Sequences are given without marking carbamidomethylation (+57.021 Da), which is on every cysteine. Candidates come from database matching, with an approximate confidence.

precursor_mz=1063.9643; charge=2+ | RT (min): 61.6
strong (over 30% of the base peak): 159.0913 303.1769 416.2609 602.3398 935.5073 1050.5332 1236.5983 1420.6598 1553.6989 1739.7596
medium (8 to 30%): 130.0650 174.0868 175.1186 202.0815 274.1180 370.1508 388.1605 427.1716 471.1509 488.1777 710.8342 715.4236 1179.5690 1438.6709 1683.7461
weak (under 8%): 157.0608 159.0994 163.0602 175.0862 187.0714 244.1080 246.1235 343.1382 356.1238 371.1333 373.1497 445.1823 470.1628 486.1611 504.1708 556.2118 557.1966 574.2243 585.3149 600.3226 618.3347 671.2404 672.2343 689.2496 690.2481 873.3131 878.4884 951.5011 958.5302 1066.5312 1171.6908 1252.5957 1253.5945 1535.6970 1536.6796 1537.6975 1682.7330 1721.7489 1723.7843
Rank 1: NSWGEDW[Oxidation]GEDGYIWIQR
Assignment confidence: 75%
Also possible: anything else [25%]
Observed mass: 2125.914 Da
Peak annotations: 159.0913 is W immonium | 174.0868 is a2 | 175.1186 is y1 | 187.0714 is int(GE) | 202.0815 is b2 | 244.1080 is int(WG) | 246.1235 is int(SW-CO) | 274.1180 is int(SW) | 303.1769 is y2 | 370.1508 is b3-H2O | 371.1333 is b3-NH3 | 373.1497 is int(WGE) | 388.1605 is b3 | 416.2609 is y3 | 427.1716 is b4-H2O | 445.1823 is b4 | 488.1777 is int(WGED) | 504.1708 is int(GEDW[Oxidation]) | 556.2118 is b5-H2O | 557.1966 is b5-NH3 | 574.2243 is b5 | 585.3149 is y4-NH3 | 602.3398 is y4 | 671.2404 is b6-H2O | 689.2496 is b6 | 710.8342 is y11-H2O^2 | 715.4236 is y5 | 873.3131 is b7-H2O | 878.4884 is y6 | 935.5073 is y7 | 1050.5332 is y8 | 1179.5690 is y9 | 1236.5983 is y10 | 1420.6598 is y11-H2O | 1438.6709 is y11 | 1535.6970 is y12-H2O | 1536.6796 is y12-NH3 | 1553.6989 is y12 | 1682.7330 is y13 | 1683.7461 is y13+i | 1721.7489 is y14-H2O | 1739.7596 is y14

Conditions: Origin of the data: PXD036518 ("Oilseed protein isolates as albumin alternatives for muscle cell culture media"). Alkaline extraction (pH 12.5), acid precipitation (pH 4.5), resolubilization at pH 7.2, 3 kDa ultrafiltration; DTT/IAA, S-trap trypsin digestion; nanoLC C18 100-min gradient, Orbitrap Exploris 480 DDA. Recorded for this sample: organism: Glycine max; material: soybean protein isolate; extract: alkaline extraction, acid precipitation, soluble at pH 7.2, ultrafiltration 3 kDa. Enzyme: trypsin. Setup: Orbitrap Exploris 480, HCD.